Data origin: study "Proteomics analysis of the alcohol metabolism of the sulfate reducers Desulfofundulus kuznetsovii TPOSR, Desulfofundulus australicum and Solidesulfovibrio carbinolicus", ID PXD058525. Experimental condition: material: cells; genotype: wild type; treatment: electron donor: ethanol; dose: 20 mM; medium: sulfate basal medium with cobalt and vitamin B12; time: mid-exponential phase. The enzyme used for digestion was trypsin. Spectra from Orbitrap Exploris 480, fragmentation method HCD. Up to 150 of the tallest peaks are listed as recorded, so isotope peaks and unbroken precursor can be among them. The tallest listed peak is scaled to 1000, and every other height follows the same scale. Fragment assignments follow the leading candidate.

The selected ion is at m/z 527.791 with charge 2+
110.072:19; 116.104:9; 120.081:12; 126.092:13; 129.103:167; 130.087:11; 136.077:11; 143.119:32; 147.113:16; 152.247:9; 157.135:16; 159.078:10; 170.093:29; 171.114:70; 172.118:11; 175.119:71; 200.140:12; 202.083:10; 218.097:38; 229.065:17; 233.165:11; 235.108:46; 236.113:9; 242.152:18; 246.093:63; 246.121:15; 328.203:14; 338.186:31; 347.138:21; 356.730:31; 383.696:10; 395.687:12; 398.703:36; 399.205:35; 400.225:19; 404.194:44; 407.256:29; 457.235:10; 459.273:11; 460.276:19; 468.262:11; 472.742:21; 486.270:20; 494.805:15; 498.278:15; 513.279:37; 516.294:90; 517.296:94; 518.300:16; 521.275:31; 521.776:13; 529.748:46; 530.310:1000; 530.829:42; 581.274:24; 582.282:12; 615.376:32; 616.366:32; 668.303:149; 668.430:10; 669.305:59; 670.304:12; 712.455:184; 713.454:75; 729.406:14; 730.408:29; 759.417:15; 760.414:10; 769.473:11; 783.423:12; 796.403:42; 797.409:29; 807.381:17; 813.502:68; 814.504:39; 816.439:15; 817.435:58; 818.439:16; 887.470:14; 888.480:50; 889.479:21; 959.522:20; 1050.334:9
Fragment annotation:
- 143.119: a2
- 171.114: b2
- 172.118: b2 iso1
- 175.119: y1
- 200.140: a3
- 459.273: y5
- 513.279: y6-NH3
- 530.310: y6
Leading candidate: AVGEAPAAAAAR
Match probability: 0.55
Not ruled out: none